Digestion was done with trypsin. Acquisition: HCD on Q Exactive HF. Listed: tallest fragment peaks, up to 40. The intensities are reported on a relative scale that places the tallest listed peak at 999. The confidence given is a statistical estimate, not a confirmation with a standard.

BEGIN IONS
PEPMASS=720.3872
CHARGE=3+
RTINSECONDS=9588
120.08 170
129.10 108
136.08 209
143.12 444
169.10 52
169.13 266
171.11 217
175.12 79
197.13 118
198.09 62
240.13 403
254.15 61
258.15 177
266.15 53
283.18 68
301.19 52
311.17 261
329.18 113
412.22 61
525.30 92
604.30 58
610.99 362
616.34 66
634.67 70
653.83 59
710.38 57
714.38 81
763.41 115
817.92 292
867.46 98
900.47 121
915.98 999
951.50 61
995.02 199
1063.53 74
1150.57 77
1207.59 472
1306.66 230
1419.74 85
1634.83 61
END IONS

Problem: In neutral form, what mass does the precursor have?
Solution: That works out to 2158.140 Da: (m/z − 1.00728) × 3.

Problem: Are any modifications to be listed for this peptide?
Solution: No.

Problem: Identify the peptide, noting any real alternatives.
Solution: {"GLSAPVGSALVGSYHFIEQAR": "99%"}

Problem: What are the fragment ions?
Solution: 120.08 is imm F, 136.08 is imm Y, 143.12 is a2, 169.10 is AP internal, 169.13 is PV-CO internal, 171.11 is b2, 175.12 is y1, 197.13 is PV internal, 240.13 is b3-H2O, 254.15 is PVG internal, 258.15 is b3, 301.19 is a4, 311.17 is b4-H2O, 329.18 is b4, 412.22 is PVGSA internal, 525.30 is b6, 604.30 is y10++, 616.34 is y5, 634.67 is y18+++, 653.83 is y11++, 710.38 is y12++, 714.38 is precursor-H2O+++, 763.41 is y6, 817.92 is y15++, 867.46 is y16++, 900.47 is y7, 915.98 is y17++, 951.50 is y18++, 995.02 is y19++, 1063.53 is y8, 1150.57 is y9, 1207.59 is y10, 1306.66 is y11, 1419.74 is y12, 1634.83 is y15